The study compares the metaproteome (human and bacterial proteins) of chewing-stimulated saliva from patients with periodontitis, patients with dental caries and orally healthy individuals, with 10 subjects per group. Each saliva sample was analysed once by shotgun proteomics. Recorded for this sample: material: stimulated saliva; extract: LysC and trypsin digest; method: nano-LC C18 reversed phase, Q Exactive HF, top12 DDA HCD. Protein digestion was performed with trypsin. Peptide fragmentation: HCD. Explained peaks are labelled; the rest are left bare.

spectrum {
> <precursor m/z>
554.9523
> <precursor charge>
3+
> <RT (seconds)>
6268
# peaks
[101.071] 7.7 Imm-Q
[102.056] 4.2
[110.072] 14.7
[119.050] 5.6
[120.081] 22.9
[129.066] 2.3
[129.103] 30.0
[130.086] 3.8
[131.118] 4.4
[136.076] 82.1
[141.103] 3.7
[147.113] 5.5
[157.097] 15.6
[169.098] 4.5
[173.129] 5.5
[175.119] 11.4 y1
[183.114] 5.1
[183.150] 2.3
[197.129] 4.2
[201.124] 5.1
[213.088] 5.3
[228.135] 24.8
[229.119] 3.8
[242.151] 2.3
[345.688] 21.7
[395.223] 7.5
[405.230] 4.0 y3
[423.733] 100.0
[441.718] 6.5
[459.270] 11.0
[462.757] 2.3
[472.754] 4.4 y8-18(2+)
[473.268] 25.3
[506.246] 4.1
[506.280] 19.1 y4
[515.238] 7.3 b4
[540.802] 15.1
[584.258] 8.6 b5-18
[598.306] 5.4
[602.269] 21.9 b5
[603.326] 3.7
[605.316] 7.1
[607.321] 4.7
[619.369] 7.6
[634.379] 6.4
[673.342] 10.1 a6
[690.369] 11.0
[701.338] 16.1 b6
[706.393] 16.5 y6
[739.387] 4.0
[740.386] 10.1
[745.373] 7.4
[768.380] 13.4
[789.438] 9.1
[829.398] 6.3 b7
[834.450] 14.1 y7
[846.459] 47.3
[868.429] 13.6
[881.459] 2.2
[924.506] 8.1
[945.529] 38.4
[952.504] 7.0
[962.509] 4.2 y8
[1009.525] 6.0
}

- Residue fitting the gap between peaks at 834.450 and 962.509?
  With a residue mass of 128.059, glutamine (Q) matches the gap of 128.059.

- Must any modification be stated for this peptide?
  No, none.

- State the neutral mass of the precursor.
  1661.835 Da, calculated as (m/z − 1.00728) × 3.

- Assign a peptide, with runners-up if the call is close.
    RGWDSVQQSITMVR, 0.99

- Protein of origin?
  Mast cell-expressed membrane protein 1 (MCEMP1, Q8IX19), residues 138 to 151.

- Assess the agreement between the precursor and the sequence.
  Taking 554.9509 as the calculated m/z, the error equals +2.6 ppm.

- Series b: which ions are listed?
  b4, b5, b6 and b7.

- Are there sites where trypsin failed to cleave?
  missed=1; after R1.